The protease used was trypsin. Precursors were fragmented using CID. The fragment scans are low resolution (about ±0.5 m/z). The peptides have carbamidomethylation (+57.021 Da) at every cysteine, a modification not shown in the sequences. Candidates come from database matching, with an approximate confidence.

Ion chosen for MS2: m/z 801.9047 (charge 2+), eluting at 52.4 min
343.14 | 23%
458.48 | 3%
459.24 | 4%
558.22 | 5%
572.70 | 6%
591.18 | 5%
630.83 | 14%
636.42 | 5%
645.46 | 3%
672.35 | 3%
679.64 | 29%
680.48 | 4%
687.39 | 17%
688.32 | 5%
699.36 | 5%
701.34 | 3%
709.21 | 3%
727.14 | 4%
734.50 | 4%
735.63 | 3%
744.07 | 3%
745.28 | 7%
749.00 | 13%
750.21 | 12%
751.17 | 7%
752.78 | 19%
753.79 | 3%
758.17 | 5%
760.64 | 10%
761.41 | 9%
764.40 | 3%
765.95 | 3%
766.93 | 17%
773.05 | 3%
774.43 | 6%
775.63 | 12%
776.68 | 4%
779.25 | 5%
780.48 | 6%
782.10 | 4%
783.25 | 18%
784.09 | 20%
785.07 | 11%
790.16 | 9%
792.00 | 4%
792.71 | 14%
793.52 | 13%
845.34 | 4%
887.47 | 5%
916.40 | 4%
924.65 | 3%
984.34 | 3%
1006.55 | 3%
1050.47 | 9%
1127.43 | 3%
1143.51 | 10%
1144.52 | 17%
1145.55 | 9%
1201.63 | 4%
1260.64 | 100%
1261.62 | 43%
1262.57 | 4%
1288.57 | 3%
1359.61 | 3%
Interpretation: NDIPIYEAEVGSAPK
Confidence in the match: 0.99
Elemental formula: C71H111N17O25; Theoretical neutral mass: 1601.7937 Da; Precursor error: +0.7 ppm; Explained intensity: 45%; Bond coverage: 10 of 14; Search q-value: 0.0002; Observed mass: 1601.795 Da; Residues the ladder does not order: N1-I3, P4-I5, P14-K15
Annotated peaks:
y5	459.24
y6	558.22
y7	687.39
y9	887.47
y10	1050.47
y12	1260.64
y12++	630.83
b3	343.14
b7	845.34
b8	916.40
b10	1144.52
b11	1201.63
b12	1288.57
b13	1359.61
b6-NH3	699.36
b10-NH3	1127.43
p-H2O++	792.71
y12 iso1	1261.62